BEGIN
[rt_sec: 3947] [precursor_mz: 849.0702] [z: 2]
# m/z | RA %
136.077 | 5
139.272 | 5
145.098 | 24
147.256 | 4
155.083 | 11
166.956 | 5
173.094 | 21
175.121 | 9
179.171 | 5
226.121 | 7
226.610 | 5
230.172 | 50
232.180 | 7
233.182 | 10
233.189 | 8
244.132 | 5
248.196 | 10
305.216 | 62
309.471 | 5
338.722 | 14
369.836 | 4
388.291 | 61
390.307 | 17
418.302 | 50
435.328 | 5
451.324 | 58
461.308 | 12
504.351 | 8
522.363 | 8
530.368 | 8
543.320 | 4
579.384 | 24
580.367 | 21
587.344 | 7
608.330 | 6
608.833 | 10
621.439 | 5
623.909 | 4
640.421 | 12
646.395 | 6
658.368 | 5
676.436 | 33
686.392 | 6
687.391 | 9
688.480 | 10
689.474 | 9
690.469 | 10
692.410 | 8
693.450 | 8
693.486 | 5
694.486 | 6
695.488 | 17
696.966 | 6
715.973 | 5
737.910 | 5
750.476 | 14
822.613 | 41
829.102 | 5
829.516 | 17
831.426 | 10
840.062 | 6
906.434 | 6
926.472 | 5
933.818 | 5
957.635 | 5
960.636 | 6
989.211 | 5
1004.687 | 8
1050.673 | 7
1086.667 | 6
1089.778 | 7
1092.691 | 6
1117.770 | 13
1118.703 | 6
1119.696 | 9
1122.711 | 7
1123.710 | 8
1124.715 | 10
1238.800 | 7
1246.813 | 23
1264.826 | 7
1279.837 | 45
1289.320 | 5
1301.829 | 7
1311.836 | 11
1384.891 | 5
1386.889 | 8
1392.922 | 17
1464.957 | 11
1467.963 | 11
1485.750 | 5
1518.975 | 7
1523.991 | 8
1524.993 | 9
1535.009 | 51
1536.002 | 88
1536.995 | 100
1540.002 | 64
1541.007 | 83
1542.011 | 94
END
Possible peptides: {"(tmtpro)-LK(tmtpro)PGLEK(tmtpro)": "80%", "(tmtpro)-IPAVK(tmtpro)EK(tmtpro)": "5%"}
The fragments do not clearly separate these candidates.
Explained peaks (first sequence): {"305.216": "whole tag", "451.324": "y(1)", "418.302": "b(1)", "1279.837": "y(6)", "822.613": "a(2)", "1246.813": "b(6)", "580.367": "y(2)", "829.516": "y(5)-H2O", "390.307": "a(1)", "750.476": "y(4)", "1117.770": "b(5)", "640.421": "y(6)++", "693.450": "y(3)", "1004.687": "b(4)", "1089.778": "a(5)", "840.062": "precursor-H2O++", "623.909": "b(6)++"}

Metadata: The sample is from Mus musculus. Sample conditions: run type: fraction series; material: neocortex; fraction: basic pH fraction 30. Proteolysis: trypsin. How were the spectra acquired? On Orbitrap Exploris 480, using HCD.